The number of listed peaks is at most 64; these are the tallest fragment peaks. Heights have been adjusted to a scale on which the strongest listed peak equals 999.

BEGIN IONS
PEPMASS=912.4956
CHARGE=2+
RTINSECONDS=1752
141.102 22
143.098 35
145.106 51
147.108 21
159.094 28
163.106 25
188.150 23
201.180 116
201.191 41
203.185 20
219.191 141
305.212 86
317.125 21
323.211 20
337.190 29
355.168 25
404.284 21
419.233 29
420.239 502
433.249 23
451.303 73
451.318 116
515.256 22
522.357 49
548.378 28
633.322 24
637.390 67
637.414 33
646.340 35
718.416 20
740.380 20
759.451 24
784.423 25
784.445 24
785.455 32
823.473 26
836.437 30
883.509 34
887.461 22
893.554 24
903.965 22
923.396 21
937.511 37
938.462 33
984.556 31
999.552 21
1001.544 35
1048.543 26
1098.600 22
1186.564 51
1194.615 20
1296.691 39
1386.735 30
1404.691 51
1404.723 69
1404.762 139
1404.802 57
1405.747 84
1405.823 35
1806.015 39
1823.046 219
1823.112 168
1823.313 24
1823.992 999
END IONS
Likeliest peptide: (itraq8)-DPELQNWWK(itraq8) (prob. 99%)
Calculated mass: 1822.9827 Da; Bond coverage: 6 of 8; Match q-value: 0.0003; Observed mass: 1822.977 Da; Residues the ladder does not order: P2-E3, L4-Q5
Explained peaks: 451.318: y1 | 637.390: y2 | 823.473: y3 | 937.511: y4 | 1404.762: y8 | 420.239: b1 | 646.340: b3 | 887.461: b5 | 1048.543: y5-NH3 | 1386.735: y8-H2O | 1823.992: p | 159.094: immonium W | 305.212: whole tag

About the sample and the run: The sample originates from Arachis hypogaea. The proteins had been digested by trypsin. The peptides were measured on TripleTOF 5600.